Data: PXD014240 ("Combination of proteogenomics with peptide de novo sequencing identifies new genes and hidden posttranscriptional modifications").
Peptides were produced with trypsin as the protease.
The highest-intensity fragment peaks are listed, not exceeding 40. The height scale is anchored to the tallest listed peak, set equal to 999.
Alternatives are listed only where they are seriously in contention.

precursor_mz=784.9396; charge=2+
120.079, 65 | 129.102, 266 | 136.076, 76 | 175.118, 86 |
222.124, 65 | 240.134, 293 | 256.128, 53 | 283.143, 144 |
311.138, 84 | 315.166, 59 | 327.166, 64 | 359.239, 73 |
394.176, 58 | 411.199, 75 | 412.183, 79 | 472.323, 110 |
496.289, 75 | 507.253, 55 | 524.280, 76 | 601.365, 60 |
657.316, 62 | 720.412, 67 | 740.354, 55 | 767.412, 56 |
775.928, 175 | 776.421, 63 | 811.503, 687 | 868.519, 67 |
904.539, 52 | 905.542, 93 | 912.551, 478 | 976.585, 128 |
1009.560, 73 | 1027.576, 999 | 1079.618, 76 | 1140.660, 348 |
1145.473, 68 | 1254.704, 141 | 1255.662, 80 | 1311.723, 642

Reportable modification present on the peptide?
Modifications to report: none.

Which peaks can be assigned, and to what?
175.118: y1, 359.239: y3, 472.323: y4, 601.365: y5, 811.503: y7, 912.551: y8, 1027.576: y9, 1140.660: y10, 1254.704: y11, 1311.723: y12, 720.412: y13²⁺, 315.166: b3, 657.316: b6, 1009.560: y9-H2O, 240.134: b2-H2O, 411.199: b4-H2O, 412.183: b4-NH3, 524.280: b5-H2O, 740.354: b7-H2O, 775.928: precursor-H2O²⁺, 776.421: precursor-NH3²⁺

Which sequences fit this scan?
EKGNIDTPLELAIR (99%)

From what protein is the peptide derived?
Phosphoketolase (SMACR_06396, A0A8S8ZI62), residues 737 to 750.

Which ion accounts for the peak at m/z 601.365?
At m/z 601.365 the ion is y5, which denotes the last 5 residues (ELAIR), charge 1+.

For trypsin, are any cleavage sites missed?
Yes; the enzyme missed 1, after K2.